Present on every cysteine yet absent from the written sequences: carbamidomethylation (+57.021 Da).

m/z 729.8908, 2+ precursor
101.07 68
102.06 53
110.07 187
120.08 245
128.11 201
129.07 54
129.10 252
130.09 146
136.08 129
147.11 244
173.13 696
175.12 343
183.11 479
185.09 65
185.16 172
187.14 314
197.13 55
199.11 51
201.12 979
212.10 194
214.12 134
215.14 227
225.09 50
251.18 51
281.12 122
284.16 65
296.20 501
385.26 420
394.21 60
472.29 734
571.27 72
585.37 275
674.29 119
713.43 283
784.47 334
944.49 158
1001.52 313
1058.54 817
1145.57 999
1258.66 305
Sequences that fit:
1. VTLSGGCAQISPLR - 99%
Protein's organism: Taeniopygia guttata | Observed mass: 1457.767 Da
Fragment assignments:
101.07 68 imm(Q)
102.06 53 ?
110.07 187 ?
120.08 245 ?
128.11 201 ?
129.07 54 ?
129.10 252 ?
130.09 146 ?
136.08 129 ?
147.11 244 ?
173.13 696 a2+
175.12 343 y1+
183.11 479 b2-H2O+
185.09 65 int. SP
185.16 172 ?
187.14 314 int. TL-CO
197.13 55 int. TL-H2O
199.11 51 ?
201.12 979 b2+
212.10 194 ?
214.12 134 ?
215.14 227 int. TL
225.09 50 ?
251.18 51 ?
281.12 122 ?
284.16 65 ?
296.20 501 b3-H2O+
385.26 420 y3+
394.21 60 ?
472.29 734 y4+
571.27 72 ?
585.37 275 y5+
674.29 119 ?
713.43 283 y6+
784.47 334 y7+
944.49 158 y8+
1001.52 313 y9+
1058.54 817 y10+
1145.57 999 y11+
1258.66 305 y12+

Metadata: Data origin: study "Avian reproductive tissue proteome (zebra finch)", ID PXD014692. The analysed material came from Taeniopygia guttata. Sample details: run type: fraction series; extract: RIPA buffer protein extract, SDS-PAGE in-gel tryptic digest. Digestion enzyme: trypsin. The instrument in this experiment was Q Exactive; ions were fragmented by HCD.